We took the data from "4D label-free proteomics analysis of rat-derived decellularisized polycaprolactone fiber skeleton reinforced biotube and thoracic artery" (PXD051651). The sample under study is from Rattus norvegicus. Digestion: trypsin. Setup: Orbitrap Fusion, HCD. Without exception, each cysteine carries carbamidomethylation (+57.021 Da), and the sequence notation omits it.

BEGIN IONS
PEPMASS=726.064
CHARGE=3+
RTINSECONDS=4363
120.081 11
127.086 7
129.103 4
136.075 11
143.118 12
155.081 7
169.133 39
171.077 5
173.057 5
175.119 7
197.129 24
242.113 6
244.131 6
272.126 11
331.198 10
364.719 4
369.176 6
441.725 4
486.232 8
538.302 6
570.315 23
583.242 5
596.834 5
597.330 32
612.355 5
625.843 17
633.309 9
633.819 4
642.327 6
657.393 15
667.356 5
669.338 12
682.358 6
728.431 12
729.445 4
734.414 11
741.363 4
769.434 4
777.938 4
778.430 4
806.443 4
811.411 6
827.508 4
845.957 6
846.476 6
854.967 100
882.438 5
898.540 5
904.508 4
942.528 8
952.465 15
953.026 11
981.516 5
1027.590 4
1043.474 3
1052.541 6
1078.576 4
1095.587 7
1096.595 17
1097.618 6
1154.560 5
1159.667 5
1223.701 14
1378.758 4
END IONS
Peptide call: DGVPVPGSPFPVEAVAPTKPSK - 0.90
Calculated mass: 2175.1576 Da
Stretches of unproven order: D1-G2, P9-F10, P11-V12, P17-K19, P20-K22
Assignments: 331.198 -> y(3), 657.393 -> y(6), 728.431 -> y(7), 364.719 -> y(7)^2, 827.508 -> y(8), 898.540 -> y(9), 1027.590 -> y(10), 1223.701 -> y(12), 612.355 -> y(12)^2, 734.414 -> y(14)^2, 777.938 -> y(15)^2, 806.443 -> y(16)^2, 854.967 -> y(17)^2, 904.508 -> y(18)^2, 953.026 -> y(19)^2, 173.057 -> b(2), 272.126 -> b(3), 369.176 -> b(4), 129.103 -> y(1)-18, 845.957 -> y(17)-18^2, 244.131 -> a(3), 242.113 -> int(PGS), 486.232 -> int(PGSPF), 120.081 -> imm F